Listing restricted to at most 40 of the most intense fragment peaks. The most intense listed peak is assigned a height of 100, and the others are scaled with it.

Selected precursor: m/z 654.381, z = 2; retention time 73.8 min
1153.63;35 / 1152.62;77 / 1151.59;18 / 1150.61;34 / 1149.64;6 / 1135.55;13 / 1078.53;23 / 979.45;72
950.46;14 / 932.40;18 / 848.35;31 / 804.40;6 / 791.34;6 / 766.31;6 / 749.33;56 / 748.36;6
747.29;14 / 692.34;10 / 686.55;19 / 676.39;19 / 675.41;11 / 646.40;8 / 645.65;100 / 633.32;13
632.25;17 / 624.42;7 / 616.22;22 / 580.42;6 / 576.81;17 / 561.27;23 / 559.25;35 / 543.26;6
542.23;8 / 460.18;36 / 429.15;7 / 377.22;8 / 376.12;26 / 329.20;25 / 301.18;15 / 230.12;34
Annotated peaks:
y(1)+	376.12
y(5)+	848.35
y(6)+	979.45
b(1)+	329.20
b(2)+	460.18
b(6)+	932.40
a(1)+	301.18
b(3)+ or y(3)+	561.27
b(4)+ or y(4)+	747.29
p-H2O++	645.65
y(1)+ isotope	377.22
Proposed peptide: [TMT6plex]-VMTWQGK[TMT6plex] 0.90
From protein: Protein zyg-11 homolog A (ZYG11A, Q6WRX3)
Species: Homo sapiens
Residues the ladder does not order: T3-G6

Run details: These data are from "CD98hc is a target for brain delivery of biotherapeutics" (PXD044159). Source organism: Homo sapiens. Enzymatic digestion was performed using trypsin. Spectra were recorded on Orbitrap Fusion using CID fragmentation. Fragment masses are of low resolution, good to about 0.5 m/z.